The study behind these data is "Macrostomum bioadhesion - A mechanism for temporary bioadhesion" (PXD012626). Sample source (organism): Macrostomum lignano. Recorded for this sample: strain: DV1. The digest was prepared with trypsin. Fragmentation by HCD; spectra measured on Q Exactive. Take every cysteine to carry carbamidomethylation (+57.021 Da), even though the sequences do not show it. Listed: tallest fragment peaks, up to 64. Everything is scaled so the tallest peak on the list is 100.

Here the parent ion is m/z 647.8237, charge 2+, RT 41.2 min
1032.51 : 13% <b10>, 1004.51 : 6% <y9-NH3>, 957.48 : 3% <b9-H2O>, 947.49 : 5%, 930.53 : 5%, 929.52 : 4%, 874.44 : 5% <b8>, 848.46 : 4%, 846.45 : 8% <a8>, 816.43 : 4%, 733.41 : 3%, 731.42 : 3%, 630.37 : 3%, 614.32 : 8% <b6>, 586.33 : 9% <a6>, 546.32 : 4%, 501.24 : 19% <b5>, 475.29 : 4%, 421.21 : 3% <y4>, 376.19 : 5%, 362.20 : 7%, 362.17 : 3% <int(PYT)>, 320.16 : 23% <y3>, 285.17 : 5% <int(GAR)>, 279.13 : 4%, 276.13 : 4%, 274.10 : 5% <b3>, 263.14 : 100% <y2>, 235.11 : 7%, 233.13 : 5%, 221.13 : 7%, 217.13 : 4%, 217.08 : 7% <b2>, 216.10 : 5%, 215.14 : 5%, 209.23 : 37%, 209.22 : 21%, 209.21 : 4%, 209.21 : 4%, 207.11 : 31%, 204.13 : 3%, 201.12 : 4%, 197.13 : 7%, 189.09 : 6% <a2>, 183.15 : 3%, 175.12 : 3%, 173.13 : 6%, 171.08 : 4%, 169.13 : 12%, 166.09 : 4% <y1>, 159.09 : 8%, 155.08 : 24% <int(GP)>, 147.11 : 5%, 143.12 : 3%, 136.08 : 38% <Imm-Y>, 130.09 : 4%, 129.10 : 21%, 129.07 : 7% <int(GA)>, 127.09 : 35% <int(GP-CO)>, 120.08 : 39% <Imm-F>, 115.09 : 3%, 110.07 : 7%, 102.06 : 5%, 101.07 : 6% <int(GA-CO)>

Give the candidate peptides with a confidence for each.
1. TDGARIPYTGPF 0.99